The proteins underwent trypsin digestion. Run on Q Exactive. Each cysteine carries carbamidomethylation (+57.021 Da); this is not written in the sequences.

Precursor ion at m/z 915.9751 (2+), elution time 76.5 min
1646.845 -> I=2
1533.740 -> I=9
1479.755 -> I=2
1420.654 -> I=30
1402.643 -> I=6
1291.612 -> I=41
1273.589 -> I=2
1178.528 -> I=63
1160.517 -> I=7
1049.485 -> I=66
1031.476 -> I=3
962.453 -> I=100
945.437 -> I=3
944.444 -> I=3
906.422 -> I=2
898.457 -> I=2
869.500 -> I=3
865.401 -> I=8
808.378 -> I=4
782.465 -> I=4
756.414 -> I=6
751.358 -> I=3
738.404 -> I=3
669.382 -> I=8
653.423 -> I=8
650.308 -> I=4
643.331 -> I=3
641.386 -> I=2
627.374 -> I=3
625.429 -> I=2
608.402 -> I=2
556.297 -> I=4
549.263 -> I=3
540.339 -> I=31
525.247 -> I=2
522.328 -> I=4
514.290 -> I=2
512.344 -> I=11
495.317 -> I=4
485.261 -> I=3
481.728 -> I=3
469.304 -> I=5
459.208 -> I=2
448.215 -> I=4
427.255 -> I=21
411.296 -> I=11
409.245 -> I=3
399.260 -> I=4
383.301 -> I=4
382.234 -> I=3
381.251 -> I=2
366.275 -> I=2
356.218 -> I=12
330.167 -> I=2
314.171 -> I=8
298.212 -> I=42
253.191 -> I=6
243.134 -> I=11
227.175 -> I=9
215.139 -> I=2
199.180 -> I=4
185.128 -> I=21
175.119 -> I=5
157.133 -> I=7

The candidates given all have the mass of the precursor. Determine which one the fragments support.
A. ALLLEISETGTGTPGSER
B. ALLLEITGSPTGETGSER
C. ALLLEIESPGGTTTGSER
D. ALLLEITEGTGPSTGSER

Answer: C
How many b and y ions does each candidate match? 15 for A, 13 for B, 22 for C and 13 for D.

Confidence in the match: very high
Ion assignments:
157.133  a2
175.119  y1
185.128  b2
199.180  internal-LL-CO
215.139  internal-LE-CO
227.175  internal-LL
243.134  internal-LE
298.212  b3
330.167  internal-IES
356.218  internal-LLE
383.301  a4
411.296  b4
448.215  y4
459.208  internal-EIES
469.304  internal-LLLE
481.728  y10++
485.261  internal-LEIE
512.344  a5
522.328  b5-H2O
525.247  y11++
540.339  b5
549.263  y5
625.429  a6
650.308  y6
653.423  b6
751.358  y7
782.465  b7
808.378  y8
865.401  y9
869.500  b8
944.444  y10-H2O
962.453  y10
1031.476  y11-H2O
1049.485  y11
1160.517  y12-H2O
1178.528  y12
1291.612  y13
1402.643  y14-H2O
1420.654  y14
1533.740  y15